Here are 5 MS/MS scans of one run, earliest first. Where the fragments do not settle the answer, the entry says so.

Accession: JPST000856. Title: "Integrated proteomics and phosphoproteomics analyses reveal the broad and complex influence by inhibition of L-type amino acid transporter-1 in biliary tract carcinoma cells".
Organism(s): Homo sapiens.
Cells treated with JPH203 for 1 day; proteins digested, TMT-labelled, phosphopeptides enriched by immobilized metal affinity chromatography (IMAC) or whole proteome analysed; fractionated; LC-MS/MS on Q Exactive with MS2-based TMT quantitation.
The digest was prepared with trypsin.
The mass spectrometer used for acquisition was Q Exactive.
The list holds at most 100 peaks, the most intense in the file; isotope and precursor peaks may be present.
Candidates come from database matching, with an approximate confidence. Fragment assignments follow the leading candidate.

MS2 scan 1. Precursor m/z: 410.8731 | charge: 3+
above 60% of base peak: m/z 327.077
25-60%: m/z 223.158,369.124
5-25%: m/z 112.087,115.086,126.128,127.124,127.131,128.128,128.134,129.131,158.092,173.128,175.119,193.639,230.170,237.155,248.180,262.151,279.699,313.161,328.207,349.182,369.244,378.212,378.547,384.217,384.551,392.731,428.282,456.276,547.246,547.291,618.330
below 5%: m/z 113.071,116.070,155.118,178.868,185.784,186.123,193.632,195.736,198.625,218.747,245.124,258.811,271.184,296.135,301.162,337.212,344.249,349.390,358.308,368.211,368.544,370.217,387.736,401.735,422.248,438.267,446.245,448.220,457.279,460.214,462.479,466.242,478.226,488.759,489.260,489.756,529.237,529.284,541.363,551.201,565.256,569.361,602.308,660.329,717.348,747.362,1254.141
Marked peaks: 175.119: y1, 262.151: y2, 349.182: y3, 478.226: y4, 193.639: b1++, 237.155: b2++, 158.092: y1-NH3, 245.124: y2-NH3, 460.214: y4-H2O, 547.246: y5-H3PO4, 660.329: y6-H3PO4, 747.362: y7-H3PO4, 456.276: b2-NH3, 569.361: b3-NH3, 328.207: b4-H3PO4++, 392.731: b5-H3PO4++, 378.212: p-H3PO4+++, 112.087: R-NH3 immonium, 230.170: tag ion, 126.128: tag reporter, 127.124: tag reporter, 127.131: tag reporter, 128.128: tag reporter, 128.134: tag reporter, 129.131: tag reporter, 378.547: p-H3PO4+++ isotope, 457.279: b2-NH3 isotope
Top hit: [+229.1629]-RSIS[+79.9663]ESSR, probability 98%
Formula: C43[13C]4H85N15[15N]O20P; Intensity explained: 41%; Species: Homo sapiens; Residues the ladder does not order: I3-S4

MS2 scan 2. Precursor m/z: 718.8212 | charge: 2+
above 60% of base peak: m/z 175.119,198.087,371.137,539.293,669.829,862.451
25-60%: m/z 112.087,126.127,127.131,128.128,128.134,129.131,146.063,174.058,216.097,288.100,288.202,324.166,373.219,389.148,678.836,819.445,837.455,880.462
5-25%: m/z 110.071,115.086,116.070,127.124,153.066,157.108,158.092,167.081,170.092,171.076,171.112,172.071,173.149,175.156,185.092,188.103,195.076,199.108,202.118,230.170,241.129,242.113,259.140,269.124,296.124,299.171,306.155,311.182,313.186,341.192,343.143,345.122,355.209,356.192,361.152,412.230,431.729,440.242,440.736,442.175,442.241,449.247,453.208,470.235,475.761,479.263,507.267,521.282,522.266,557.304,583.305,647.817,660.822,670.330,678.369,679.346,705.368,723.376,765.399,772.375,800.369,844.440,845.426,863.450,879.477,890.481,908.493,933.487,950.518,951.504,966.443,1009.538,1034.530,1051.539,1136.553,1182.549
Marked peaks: 175.119: y1, 373.219: y3, 174.058: b1, 288.100: b2, 389.148: b3, 800.369: b7, 157.108: y1-H2O, 158.092: y1-NH3, 259.140: y2-NH3, 355.209: y3-H2O, 356.192: y3-NH3, 442.241: y4-H3PO4, 539.293: y5-H3PO4, 879.477: y8-H3PO4, 440.242: y8-H3PO4++, 950.518: y9-H3PO4, 475.761: y9-H3PO4++, 583.305: y11-H3PO4++, 371.137: b3-H2O, 442.175: b4-H2O, 966.443: b9-H3PO4, 146.063: a1, 361.152: a3, 772.375: a7, 669.829: p-H3PO4++, 167.081: int PS-H2O, 171.112: int PT-CO, 185.092: int PS, 188.103: int NT-CO, 198.087: int NT-H2O, 199.108: int PT, 216.097: int NT, 341.192: int PSR, 412.230: int APSR, 112.087: R-NH3 immonium, 126.127: tag reporter, 127.124: tag reporter, 127.131: tag reporter, 128.128: tag reporter, 128.134: tag reporter, 129.131: tag reporter, 670.330: p-H3PO4++ isotope
Top hit: [+42.0106]-MNTAPSRPS[+79.9663]PTR, probability 99%
Formula: C55H94N19O22PS; Intensity explained: 59%; Species: Homo sapiens; Residues the ladder does not order: A4-R7, P8-S9, P10-T11

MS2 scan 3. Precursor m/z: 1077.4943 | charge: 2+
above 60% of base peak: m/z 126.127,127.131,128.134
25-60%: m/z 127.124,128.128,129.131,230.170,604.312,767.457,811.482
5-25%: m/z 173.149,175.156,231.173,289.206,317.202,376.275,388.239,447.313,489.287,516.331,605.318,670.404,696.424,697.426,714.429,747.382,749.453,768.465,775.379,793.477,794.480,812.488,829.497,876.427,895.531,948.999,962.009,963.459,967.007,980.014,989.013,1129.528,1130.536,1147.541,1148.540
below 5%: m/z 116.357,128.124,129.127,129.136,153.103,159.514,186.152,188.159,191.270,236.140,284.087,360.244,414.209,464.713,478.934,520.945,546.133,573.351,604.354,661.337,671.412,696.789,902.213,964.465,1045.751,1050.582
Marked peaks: 376.275: y1, 447.313: y2, 317.202: b1, 388.239: b2, 489.287: b3, 604.312: b4, 661.337: b5, 775.379: b6, 876.427: b7, 963.459: b8, 516.331: y3-H3PO4, 714.429: y5-H3PO4, 811.482: y6-H3PO4, 1147.541: b10-H3PO4, 289.206: a1, 360.244: a2, 747.382: a6, 230.170: tag ion, 126.127: tag reporter, 127.124: tag reporter, 127.131: tag reporter, 128.124: tag reporter, 128.128: tag reporter, 128.134: tag reporter, 129.127: tag reporter, 129.131: tag reporter, 129.136: tag reporter, 231.173: tag ion isotope, 605.318: b4 isotope, 812.488: y6-H3PO4 isotope, 964.465: b8 isotope, 1148.540: b10-H3PO4 isotope
Top hit: [+229.1629]-SATDGNTSTT[+79.9663]PPTS[+79.9663]AK[+229.1629], probability 80% or [+229.1629]-SATDGNTST[+79.9663]TPPTS[+79.9663]AK[+229.1629], probability 10%
The fragments leave the site open.
Species: Homo sapiens

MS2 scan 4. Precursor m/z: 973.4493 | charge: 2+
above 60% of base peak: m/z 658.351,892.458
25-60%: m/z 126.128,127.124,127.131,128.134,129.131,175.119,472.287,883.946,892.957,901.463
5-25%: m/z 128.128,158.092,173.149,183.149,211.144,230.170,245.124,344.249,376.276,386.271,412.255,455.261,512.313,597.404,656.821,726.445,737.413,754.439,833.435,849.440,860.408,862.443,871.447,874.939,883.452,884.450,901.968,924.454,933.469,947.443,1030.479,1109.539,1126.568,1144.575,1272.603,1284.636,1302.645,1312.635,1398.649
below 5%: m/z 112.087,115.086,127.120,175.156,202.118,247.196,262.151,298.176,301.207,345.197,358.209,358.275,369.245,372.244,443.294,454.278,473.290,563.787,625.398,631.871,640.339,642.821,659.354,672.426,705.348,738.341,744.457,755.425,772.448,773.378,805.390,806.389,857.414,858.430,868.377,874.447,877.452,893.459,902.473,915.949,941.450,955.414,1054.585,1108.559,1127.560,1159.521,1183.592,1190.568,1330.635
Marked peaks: 175.119: y1, 262.151: y2, 472.287: y4, 658.351: y6, 773.378: y7, 860.408: y8, 947.443: y9, 386.271: b1, 443.294: b2, 158.092: y1-NH3, 245.124: y2-NH3, 358.209: y3-NH3, 454.278: y4-H2O, 455.261: y4-NH3, 640.339: y6-H2O, 1030.479: y10-CH4SO, 1159.521: y11-CH4SO, 1272.603: y12-CH4SO, 512.313: b3-H3PO4, 625.398: b4-H3PO4, 754.439: b5-H3PO4, 1190.568: b9-H3PO4, 358.275: a1, 924.454: p-H3PO4++, 941.450: p-CH4SO++, 298.176: int PLS, 112.087: R-NH3 immonium, 230.170: tag ion, 126.128: tag reporter, 127.120: tag reporter, 127.124: tag reporter, 127.131: tag reporter, 128.128: tag reporter, 128.134: tag reporter, 129.131: tag reporter, 473.290: y4 isotope, 659.354: y6 isotope
Top hit: [+229.1629]-RGS[+79.9663]LEM[+15.9949]SSDGEPLSR, probability 85% or [+229.1629]-RGSLEM[+15.9949]S[+79.9663]SDGEPLSR, probability 15%
The fragments leave the site open.
Formula: C72[13C]4H130N22[15N]O32PS; Intensity explained: 51%; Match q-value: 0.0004; Species: Homo sapiens; Residues the ladder does not order: S3-M6, G10-E11, P12-L13

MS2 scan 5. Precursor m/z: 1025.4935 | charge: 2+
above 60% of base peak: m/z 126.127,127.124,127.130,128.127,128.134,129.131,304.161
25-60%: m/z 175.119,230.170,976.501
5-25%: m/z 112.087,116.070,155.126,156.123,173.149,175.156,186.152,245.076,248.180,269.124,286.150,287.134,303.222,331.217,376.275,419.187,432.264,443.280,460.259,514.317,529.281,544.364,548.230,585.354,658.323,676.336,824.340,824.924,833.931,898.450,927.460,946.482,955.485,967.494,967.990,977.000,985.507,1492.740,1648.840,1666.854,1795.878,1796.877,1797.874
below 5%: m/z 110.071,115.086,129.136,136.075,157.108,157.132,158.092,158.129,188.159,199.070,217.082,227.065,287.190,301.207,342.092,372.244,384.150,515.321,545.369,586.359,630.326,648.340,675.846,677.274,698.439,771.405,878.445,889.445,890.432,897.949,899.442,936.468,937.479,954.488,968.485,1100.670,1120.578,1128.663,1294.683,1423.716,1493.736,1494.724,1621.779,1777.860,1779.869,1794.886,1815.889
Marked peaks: 175.119: y1, 304.161: y2, 419.187: y3, 548.230: y4, 677.274: y5, 824.340: y6, 1294.683: y8, 1423.716: y9, 331.217: b1, 460.259: b2, 157.108: y1-H2O, 158.092: y1-NH3, 286.150: y2-H2O, 287.134: y2-NH3, 1492.740: y10-H3PO4, 1621.779: y11-H3PO4, 529.281: b3-H3PO4, 658.323: b4-H3PO4, 771.405: b5-H3PO4, 1128.663: b6-H3PO4, 1648.840: b10-H3PO4, 824.924: b10-H3PO4++, 889.445: b11-H3PO4++, 303.222: a1, 432.264: a2, 976.501: p-H3PO4++, 217.082: int ED-CO, 227.065: int ED-H2O, 245.076: int ED, 112.087: R-NH3 immonium, 230.170: tag ion, 126.127: tag reporter, 127.124: tag reporter, 127.130: tag reporter, 128.127: tag reporter, 128.134: tag reporter, 129.131: tag reporter, 129.136: tag reporter, 977.000: p-H3PO4++ isotope, 1493.736: y10-H3PO4 isotope
Top hit: [+229.1629]-TES[+79.9663]ELK[+229.1629]FEEDER, probability 99%
Formula: C79[13C]8H139N18[15N]2O34P; Intensity explained: 74%; Species: Homo sapiens; Residues the ladder does not order: L5-K6